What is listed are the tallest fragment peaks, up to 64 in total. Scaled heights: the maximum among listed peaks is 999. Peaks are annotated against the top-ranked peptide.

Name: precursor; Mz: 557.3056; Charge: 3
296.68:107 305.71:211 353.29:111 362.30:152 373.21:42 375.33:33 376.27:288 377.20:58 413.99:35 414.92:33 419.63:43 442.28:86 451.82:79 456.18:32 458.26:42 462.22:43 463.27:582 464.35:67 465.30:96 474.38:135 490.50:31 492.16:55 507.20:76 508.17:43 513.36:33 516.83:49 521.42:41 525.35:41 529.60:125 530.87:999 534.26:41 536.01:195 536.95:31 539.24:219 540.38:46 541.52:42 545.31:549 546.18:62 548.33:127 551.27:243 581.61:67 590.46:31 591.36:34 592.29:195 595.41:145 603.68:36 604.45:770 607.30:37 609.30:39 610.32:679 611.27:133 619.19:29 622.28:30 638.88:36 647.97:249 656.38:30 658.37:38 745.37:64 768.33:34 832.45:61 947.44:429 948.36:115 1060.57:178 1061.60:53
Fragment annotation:
530.87: b8++
604.45: b9++
610.32: y3+
463.27: y2+
947.44: b7+
376.27: y1+
647.97: b10++
551.27: precursor-H2O+++
305.71: y3++
592.29: y3-H2O+
1060.57: b8+
362.30: y4++
595.41: b9-H2O++
474.38: b7++
611.27: y3+ isotope
948.36: b7+ isotope
465.30: b7-H2O++
442.28: b2+
464.35: y2+ isotope
745.37: b5+
832.45: b6+
377.20: y1+ isotope
1061.60: b8+ isotope
419.63: y5++
373.21: b5++
658.37: b4+
Match: (tmt)-LVSESSDIM(ox)SK(tmt)
Probability correct: 99%
Mods: a TMT 6/10/11-plex tag on the N-terminus, oxidation on M9 and a TMT 6/10/11-plex tag on K11; Elemental formula: C65[13C]8H126N14[15N]2O25S; Monoisotopic mass: 1668.9010 Da; Mass error: -3.6 ppm; Bonds covered: 8 of 10; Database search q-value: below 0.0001; Precursor neutral mass: 1668.895 Da; Order not fixed by the main ion series: L1-V2, S3-E4

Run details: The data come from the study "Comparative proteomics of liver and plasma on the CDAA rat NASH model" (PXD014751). Biological source: Rattus norvegicus. Sample conditions: strain: Han Wistar (RjHan:WI); time: 12 weeks on diet; diet: CDAA and CSAA animals mixed in one TMT plex. Protein cleavage by trypsin. Spectra were recorded on Orbitrap Fusion Lumos using CID fragmentation. Expect fragment mass errors of up to 0.5 m/z.